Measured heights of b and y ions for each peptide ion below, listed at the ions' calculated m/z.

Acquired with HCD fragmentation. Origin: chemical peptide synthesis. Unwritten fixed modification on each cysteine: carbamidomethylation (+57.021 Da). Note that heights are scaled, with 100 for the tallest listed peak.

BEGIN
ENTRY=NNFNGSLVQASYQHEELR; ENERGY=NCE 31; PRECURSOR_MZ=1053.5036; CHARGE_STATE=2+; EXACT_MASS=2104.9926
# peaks
175.119, 13 (y1+)
229.093, 45 (b2+)
288.203, 18 (y2+)
376.162, 28 (b3+)
417.246, 14 (y3+)
490.204, 6 (b4+)
546.288, 19 (y4+)
547.226, 8 (b5+)
566.773, 1 (y9++)
630.802, 3 (y10++)
634.258, 4 (b6+)
680.336, 5 (y11++)
683.347, 34 (y5+)
736.878, 5 (y12++)
747.342, 6 (b7+)
780.394, 3 (y13++)
808.905, 8 (y14++)
811.406, 27 (y6+)
846.410, 6 (b8+)
865.926, 11 (y15++)
939.461, 17 (y16++)
974.469, 26 (y7+)
996.482, 5 (y17++)
1045.506, 29 (b10+)
1061.501, 56 (y8+)
1132.538, 69 (y9+)
1260.597, 100 (y10+)
1359.665, 64 (y11+)
1472.749, 25 (y12+)
1559.781, 13 (y13+)
1616.803, 27 (y14+)
1689.762, 2 (b15+)
1730.846, 20 (y15+)
1818.804, 2 (b16+)
1877.914, 3 (y16+)
1931.888, 1 (b17+)
END

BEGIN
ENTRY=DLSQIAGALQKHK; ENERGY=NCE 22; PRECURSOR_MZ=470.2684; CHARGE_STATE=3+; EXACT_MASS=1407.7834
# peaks
147.113, 1 (y1+)
229.118, 26 (b2+)
270.666, 1 (y4++)
284.172, 2 (y2+)
316.150, 3 (b3+)
327.208, 1 (y5++)
362.727, 1 (y6++)
391.238, 2 (y7++)
412.267, 1 (y3+)
426.756, 9 (y8++)
444.209, 1 (b4+)
483.298, 13 (y9++)
547.327, 10 (y10++)
557.293, 1 (b5+)
590.844, 100 (y11++)
628.330, 1 (b6+)
631.846, 1 (b12++)
647.385, 1 (y12++)
685.352, 1 (b7+)
724.446, 1 (y6+)
756.389, 1 (b8+)
781.468, 1 (y7+)
852.505, 1 (y8+)
965.589, 1 (y9+)
END

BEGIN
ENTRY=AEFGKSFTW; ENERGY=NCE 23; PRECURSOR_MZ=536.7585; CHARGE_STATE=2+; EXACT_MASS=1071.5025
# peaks
201.087, 65 (b2+)
205.097, 29 (y1+)
306.145, 10 (y2+)
348.155, 6 (b3+)
405.177, 1 (b4+)
434.714, 1 (b8++)
436.719, 23 (y7++)
453.213, 1 (y3+)
501.240, 3 (y8++)
533.272, 1 (b5+)
540.245, 2 (y4+)
620.304, 1 (b6+)
668.340, 12 (y5+)
725.362, 30 (y6+)
767.372, 6 (b7+)
868.420, 30 (b8+)
872.430, 100 (y7+)
1001.473, 1 (y8+)
END

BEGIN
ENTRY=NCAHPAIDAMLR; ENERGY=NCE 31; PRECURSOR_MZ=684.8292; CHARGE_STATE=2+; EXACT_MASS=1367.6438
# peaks
175.119, 7 (y1+)
275.081, 16 (b2+)
346.118, 15 (b3+)
359.699, 1 (y6++)
443.744, 3 (y8++)
483.177, 21 (b4+)
490.281, 16 (y4+)
512.274, 9 (y9++)
547.792, 1 (y10++)
605.308, 3 (y5+)
627.808, 5 (y11++)
718.392, 3 (y6+)
764.351, 1 (b7+)
789.429, 6 (y7+)
879.378, 3 (b8+)
886.482, 100 (y8+)
950.415, 1 (b9+)
1023.540, 14 (y9+)
1081.455, 1 (b10+)
1094.578, 8 (y10+)
END

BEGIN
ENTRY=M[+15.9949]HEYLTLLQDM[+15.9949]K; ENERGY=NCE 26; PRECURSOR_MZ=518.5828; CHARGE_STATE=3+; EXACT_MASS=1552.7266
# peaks
147.113, 4 (y1+)
269.121, 5 (y4++)
285.102, 5 (b2+)
289.107, 1 (b4++)
294.148, 19 (y2+)
325.663, 25 (y5++)
345.649, 2 (b5++)
382.205, 15 (y6++)
396.173, 25 (b6++)
409.175, 22 (y3+)
414.144, 8 (b3+)
432.728, 7 (y7++)
452.715, 6 (b7++)
509.257, 2 (b8++)
537.234, 72 (y4+)
577.208, 33 (b4+)
650.318, 100 (y5+)
690.292, 40 (b5+)
763.402, 35 (y6+)
791.339, 50 (b6+)
864.450, 15 (y7+)
904.423, 34 (b7+)
1017.507, 4 (b8+)
END

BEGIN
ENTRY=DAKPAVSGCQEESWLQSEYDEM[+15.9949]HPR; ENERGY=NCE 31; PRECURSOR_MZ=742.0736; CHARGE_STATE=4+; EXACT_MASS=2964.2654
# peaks
175.119, 12 (y1+)
187.071, 13 (b2+)
272.172, 97 (y2+)
315.166, 24 (b3+)
335.182, 6 (b7++)
343.158, 4 (y5++)
363.693, 5 (b8++)
409.231, 23 (y3+)
412.219, 13 (b4+)
443.708, 3 (b9++)
482.203, 13 (y7++)
483.256, 29 (b5+)
507.737, 5 (b10++)
546.724, 5 (y8++)
556.266, 17 (y4+)
572.259, 16 (b11++)
582.325, 100 (b6+)
590.240, 35 (y9++)
654.270, 37 (y10++)
669.357, 33 (b7+)
680.296, 5 (b13++)
685.309, 27 (y5+)
710.812, 57 (y11++)
726.378, 51 (b8+)
747.305, 7 (y17+++)
800.336, 29 (y6+)
803.851, 29 (y12++)
847.367, 46 (y13++)
886.409, 33 (b9+)
911.889, 33 (y14++)
963.399, 39 (y7+)
976.410, 31 (y15++)
1014.467, 16 (b10+)
1040.439, 17 (y16++)
1092.442, 19 (y8+)
1179.474, 67 (y9+)
1272.552, 6 (b12+)
1307.532, 32 (y10+)
1420.616, 12 (y11+)
END

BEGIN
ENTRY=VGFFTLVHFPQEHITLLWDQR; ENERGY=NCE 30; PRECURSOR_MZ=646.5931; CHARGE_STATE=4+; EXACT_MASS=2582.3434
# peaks
157.097, 27 (b2+)
175.119, 9 (y1+)
303.178, 100 (y2+)
304.166, 7 (b3+)
418.204, 7 (y3+)
552.282, 7 (b5+)
604.284, 37 (y4+)
607.313, 8 (y14+++)
678.030, 8 (y16+++)
711.713, 21 (y17+++)
717.368, 32 (y5+)
760.736, 51 (y18+++)
761.065, 60 (b19+++)
768.402, 52 (y12++)
809.758, 11 (y19+++)
828.766, 81 (y20+++)
830.452, 26 (y6+)
841.936, 56 (y13++)
910.466, 57 (y14++)
931.500, 87 (y7+)
960.000, 28 (y15++)
1016.542, 10 (y16++)
1044.584, 21 (y8+)
1067.066, 9 (y17++)
1535.797, 9 (y12+)
END